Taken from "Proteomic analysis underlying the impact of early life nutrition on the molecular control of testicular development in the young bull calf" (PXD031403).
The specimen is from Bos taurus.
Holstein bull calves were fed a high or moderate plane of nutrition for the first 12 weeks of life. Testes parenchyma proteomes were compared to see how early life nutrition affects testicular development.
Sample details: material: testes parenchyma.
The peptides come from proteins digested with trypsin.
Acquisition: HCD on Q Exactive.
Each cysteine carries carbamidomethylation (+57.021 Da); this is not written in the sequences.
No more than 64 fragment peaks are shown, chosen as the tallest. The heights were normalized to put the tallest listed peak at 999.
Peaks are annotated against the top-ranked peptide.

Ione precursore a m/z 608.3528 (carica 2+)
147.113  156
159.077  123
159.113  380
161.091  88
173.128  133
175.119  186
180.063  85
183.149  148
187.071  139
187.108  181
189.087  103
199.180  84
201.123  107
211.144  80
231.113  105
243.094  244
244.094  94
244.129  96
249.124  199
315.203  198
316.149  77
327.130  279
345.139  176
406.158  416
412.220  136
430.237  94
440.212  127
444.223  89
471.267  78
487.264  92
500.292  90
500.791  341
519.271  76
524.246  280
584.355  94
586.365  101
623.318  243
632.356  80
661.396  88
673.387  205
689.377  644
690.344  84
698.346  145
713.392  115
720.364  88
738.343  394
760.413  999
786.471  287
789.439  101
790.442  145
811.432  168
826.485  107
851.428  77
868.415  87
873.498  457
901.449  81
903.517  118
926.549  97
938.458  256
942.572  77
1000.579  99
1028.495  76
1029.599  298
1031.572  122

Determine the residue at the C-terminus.
Lysine, K.

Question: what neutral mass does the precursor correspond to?
The neutral mass is 1214.691 Da, from (m/z − 1.00728) × 2.

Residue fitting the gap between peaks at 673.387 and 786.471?
The match is leucine or isoleucine (L/I): gap 113.084, residue mass 113.084.

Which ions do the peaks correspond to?
147.113 y1
315.203 y3
586.365 y6
673.387 y7
786.471 y8
942.572 y10
1029.599 y11
187.108 b2
430.237 b5
201.123 y2-NH3
412.220 b5-H2O
159.113 a2

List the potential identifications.
SVSGVLSGLTPAK
Confidence: confident, 99%
Other possibilities: nothing close

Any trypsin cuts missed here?
No missed cleavages.